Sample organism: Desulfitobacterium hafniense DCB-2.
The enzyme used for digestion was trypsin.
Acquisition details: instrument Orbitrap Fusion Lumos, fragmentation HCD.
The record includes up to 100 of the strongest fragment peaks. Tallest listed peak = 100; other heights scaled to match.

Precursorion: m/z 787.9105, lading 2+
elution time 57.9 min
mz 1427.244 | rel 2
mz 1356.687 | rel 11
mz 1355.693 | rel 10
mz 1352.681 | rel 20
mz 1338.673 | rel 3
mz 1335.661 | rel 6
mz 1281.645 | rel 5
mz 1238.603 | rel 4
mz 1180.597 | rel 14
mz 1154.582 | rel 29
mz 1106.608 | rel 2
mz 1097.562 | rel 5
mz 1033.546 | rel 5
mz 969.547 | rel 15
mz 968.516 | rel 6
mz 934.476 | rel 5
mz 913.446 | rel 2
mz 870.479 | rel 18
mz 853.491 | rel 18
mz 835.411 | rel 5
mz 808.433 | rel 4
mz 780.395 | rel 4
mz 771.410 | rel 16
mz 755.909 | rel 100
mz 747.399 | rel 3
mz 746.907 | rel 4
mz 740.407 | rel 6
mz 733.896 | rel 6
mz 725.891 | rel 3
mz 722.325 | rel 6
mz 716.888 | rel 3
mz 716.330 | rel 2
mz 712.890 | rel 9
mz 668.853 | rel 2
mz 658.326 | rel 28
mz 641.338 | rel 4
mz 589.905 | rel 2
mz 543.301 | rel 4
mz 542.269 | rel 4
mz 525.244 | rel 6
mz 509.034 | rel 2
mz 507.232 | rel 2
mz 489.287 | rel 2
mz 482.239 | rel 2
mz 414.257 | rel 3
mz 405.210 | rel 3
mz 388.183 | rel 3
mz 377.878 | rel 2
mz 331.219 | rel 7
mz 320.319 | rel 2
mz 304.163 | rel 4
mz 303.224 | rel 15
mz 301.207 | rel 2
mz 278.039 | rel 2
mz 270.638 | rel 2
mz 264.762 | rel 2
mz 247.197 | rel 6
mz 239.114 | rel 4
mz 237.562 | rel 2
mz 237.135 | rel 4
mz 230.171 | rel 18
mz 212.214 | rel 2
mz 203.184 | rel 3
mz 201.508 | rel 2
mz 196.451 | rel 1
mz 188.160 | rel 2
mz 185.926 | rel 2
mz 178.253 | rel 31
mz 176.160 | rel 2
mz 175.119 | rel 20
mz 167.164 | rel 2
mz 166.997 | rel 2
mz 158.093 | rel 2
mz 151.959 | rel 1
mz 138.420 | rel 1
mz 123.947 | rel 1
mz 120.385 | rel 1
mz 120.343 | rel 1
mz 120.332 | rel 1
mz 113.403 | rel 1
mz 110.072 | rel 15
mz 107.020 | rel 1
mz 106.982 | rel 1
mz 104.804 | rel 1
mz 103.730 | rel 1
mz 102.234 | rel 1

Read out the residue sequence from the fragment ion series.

With a charge of 2+, the precursor at m/z 787.9105 amounts to 1573.806 Da as a neutral molecule.

y series (read from the C-terminus; start 19.018, water plus a proton):
y1 175.119: +156.101 = R
y2 304.163: +129.044 = E
y3 405.210: +101.047 = T
y4 542.269: +137.059 = H
y5 641.338: +99.069 = V
y6 740.407: +99.069 = V
y7 853.491: +113.084 = L/I
y8 968.516: +115.025 = D
y9 1097.562: +129.046 = E
The gap from the last y ion to the whole peptide (MH+) is 477.25, which corresponds to a mass that would fit M(+15.99) + T, after taking off the terminal +229.16

Here is the b series, read from the N-terminus and starting from a proton (1.007):
b1 331.219: +330.212 = T with the terminal +229.16
b? 722.325: +391.106 = unidentified residues
b? 835.411: +113.086 = L/I
b? 934.476: +99.065 = V
b? 1033.546: +99.070 = V

The complement of y 1097.562 lies 147.04 from b 331.219: M(+15.99)

The match is (tmt)-TM(ox)EDIVVHTER (calculated mass 1573.797 Da). The steps do not tell L from I, so the letters chosen there are not shown by the ladders.

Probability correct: 99%
Explained peaks: 175.12: y1, 304.16: y2, 405.21: y3, 542.27: y4, 641.34: y5, 740.41: y6, 853.49: y7, 968.52: y8, 1097.56: y9, 331.22: b1, 722.33: b4, 835.41: b5, 934.48: b6, 1033.55: b7, 158.09: y1-NH3, 388.18: y3-NH3, 525.24: y4-NH3, 1180.60: y10-CH4SO, 414.26: b2-CH4SO, 543.30: b3-CH4SO, 658.33: b4-CH4SO, 771.41: b5-CH4SO, 870.48: b6-CH4SO, 969.55: b7-CH4SO, 1106.61: b8-CH4SO, 303.22: a1, 755.91: prec-CH4SO++, 110.07: H immonium, 230.17: whole tag